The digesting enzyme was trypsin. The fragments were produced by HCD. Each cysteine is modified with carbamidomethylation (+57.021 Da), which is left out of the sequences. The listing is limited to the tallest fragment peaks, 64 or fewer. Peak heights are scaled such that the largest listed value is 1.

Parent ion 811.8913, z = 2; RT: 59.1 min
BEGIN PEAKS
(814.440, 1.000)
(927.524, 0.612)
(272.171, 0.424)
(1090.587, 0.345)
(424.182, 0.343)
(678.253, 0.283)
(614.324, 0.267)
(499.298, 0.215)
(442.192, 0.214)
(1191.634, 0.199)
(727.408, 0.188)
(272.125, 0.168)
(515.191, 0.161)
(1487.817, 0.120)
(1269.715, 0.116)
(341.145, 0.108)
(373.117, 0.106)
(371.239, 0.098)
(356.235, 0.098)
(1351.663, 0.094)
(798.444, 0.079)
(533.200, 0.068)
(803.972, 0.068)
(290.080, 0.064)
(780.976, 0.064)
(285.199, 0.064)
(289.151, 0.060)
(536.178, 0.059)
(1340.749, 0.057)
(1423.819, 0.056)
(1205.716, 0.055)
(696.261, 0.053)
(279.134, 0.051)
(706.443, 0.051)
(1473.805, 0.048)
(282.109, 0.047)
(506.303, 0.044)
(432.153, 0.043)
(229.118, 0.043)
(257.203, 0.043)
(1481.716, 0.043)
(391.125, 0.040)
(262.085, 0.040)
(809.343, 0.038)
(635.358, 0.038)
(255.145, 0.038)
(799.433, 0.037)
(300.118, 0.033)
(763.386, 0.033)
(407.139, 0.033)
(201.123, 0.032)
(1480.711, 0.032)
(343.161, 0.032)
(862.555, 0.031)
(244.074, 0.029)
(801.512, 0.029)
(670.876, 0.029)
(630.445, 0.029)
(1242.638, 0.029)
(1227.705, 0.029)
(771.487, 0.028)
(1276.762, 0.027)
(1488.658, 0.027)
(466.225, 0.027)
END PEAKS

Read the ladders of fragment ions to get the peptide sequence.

The precursor appears at m/z 811.8913 with charge 2+; its neutral mass is 1621.768 Da.

y ions in order from the C-terminus, measured from water plus a proton (19.018):
y2 272.171: +253.153 = a gap that may be P + R (this step gives no order)
y3 371.239: +99.068 = V
y4 499.298: +128.059 = Q
y5 614.324: +115.026 = D
y6 727.408: +113.084 = L/I
y7 814.440: +87.032 = S
y8 927.524: +113.084 = L/I
y9 1090.587: +163.063 = Y
y10 1191.634: +101.047 = T
y11 1351.663: +160.029 = C(+57.02)
y12 1480.711: +129.048 = E
Delta (MH+ - last y): 142.06 = possibly A + A

The b series goes from the N-terminus, and its starting value is a proton (1.007):
b2 272.125: +271.118 = a gap that may be D + R (this step gives no order)
b3 432.153: +160.028 = C(+57.02)
b4 533.200: +101.047 = T
b5 696.261: +163.061 = Y
b6 809.343: +113.082 = L/I

Reading, N- to C-terminus: <142.06>ECTYLSLDQV<253.153> (unresolved stretches are given as masses). L = Leu or Ile.

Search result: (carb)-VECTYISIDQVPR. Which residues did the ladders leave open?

Gap 142.06 -> (carb)-V (142.074)
Gap 253.153 -> PR (253.154)
Whole peptide: calculated 1621.777 Da, measured 1621.768.

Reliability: 99%
Ions assigned: int IS (201.123), int ID (229.118), int CT-18 (244.074), y2-17 (255.145), int CT (262.085), b2 (272.125), y2 (272.171), int EC (290.080), int DQV (343.161), y3 (371.239), int ECT-18 (373.117), int ECT (391.125), b3 (432.153), y4 (499.298), b4-18 (515.191), b4 (533.200), y5 (614.324), b5-18 (678.253), b5 (696.261), y6 (727.408), b6 (809.343), y7 (814.440), y8 (927.524), y9 (1090.587), y10 (1191.634), y11 (1351.663), y12 (1480.711), y12 13C (1481.716)